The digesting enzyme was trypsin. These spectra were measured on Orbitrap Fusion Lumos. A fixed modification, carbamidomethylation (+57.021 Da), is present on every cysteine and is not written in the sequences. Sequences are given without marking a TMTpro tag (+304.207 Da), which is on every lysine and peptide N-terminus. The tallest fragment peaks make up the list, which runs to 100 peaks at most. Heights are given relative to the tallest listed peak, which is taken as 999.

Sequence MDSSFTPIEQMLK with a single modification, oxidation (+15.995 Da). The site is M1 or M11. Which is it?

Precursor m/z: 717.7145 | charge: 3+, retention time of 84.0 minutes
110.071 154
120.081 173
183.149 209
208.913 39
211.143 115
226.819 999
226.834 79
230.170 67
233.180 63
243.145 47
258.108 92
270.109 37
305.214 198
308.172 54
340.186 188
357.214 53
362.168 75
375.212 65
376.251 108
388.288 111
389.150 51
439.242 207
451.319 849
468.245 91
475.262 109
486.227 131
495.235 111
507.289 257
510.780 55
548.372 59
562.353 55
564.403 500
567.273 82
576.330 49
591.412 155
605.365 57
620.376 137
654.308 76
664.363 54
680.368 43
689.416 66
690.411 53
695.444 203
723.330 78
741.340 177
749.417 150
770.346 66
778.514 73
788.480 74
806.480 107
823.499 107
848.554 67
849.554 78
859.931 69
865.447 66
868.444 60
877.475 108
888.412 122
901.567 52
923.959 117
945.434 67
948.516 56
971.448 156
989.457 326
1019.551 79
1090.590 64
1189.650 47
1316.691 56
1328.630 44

The position is M1, as in M[+15.9949]DSSFTPIEQMLK. The modification must be on M1, not on M11, to fit y3+ at 695.444, b4+ at 741.340 and b6+ at 989.457.

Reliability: 99%
Ion assignments:
| m/z | ion |
|---|---|
| 451.319 | y1+ |
| 564.403 | y2+ |
| 989.457 | b6+ |
| 695.444 | y3+ |
| 305.214 | whole tag |
| 340.186 | int(PIE) |
| 741.340 | b4+ |
| 120.081 | imm F |
| 971.448 | b6-H2O+ |
| 749.417 | y10++ |
| 888.412 | b5+ |
| 823.499 | y4+ |
| 806.480 | y4-NH3+ |
| 468.245 | int(PIEQ) |
| 567.273 | b2+ |
| 723.330 | b4-H2O+ |
| 654.308 | b3+ |
| 389.150 | int(EQM) |
| 1328.630 | b9+ |